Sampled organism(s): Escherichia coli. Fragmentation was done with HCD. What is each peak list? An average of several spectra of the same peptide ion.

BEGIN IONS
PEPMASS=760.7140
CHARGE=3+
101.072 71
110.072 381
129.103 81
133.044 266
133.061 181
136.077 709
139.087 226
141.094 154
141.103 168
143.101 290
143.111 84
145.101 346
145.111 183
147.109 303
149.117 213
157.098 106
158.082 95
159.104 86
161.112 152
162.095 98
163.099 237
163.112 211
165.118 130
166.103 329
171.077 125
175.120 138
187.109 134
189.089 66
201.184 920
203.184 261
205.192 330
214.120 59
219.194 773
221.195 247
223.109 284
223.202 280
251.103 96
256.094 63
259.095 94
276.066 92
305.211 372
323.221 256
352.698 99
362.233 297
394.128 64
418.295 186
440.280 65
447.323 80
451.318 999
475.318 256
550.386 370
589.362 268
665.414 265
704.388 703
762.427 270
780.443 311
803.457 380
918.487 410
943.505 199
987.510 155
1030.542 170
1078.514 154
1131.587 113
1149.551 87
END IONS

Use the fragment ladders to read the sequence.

The precursor at m/z 760.7140 with charge 3+ has a neutral mass of 2279.120 Da.

y ions read from the C-terminal end; the starting point is water plus a proton (19.018):
y1 451.318: +432.300 = K(+304.21)
y2 550.386: +99.068 = V
y3 665.414: +115.028 = D
y4 780.443: +115.029 = D
y5 943.505: +163.062 = Y
y6 1030.542: +87.037 = S
y7 1131.587: +101.045 = T
Going from the last y ion to the whole peptide (MH+): 1148.54 = a gap of unknown composition

Here is the b series, read from the N-terminus and starting from a proton (1.007):
b1 362.233: +361.226 = G with the terminal +304.21
b2 475.318: +113.085 = L/I
b3 589.362: +114.044 = N
b4 704.388: +115.026 = D
b5 803.457: +99.069 = V
b6 918.487: +115.030 = a gap consistent with D
b ion 1078.514: +160.027 = perhaps C + G (order unknown)
b ion 1149.551: +71.037 = A

What the steps support is [+304.2054]-GLNDV(115.030 Da)(160.027 Da)ATSYDDVK[+304.2054]; they leave the rest open. Any L could be I.

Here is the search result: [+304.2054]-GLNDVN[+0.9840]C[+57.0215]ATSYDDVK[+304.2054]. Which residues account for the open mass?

The gap of 115.030 is N[+0.9840], calculated 115.027.
The gap of 160.027 is C[+57.0215], calculated 160.031.
Total: 2279.120 Da calculated, 2279.120 Da from the precursor.

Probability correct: 99%
Fragment matches: 451.32 = y1 | 136.08 = immonium Y | 704.39 = b4 | 918.49 = b6 | 803.46 = b5 | 305.21 = cleaved tag | 550.39 = y2 | 780.44 = y4 | 362.23 = b1 | 762.43 = y4-H2O | 589.36 = b3 | 133.04 = immonium C(cam) | 665.41 = y3 | 475.32 = b2 | 943.51 = y5 | 1030.54 = y6 | 1078.51 = b7 | 1131.59 = y7 | 1149.55 = b8 | 447.32 = a2 | 394.13 = internal YDD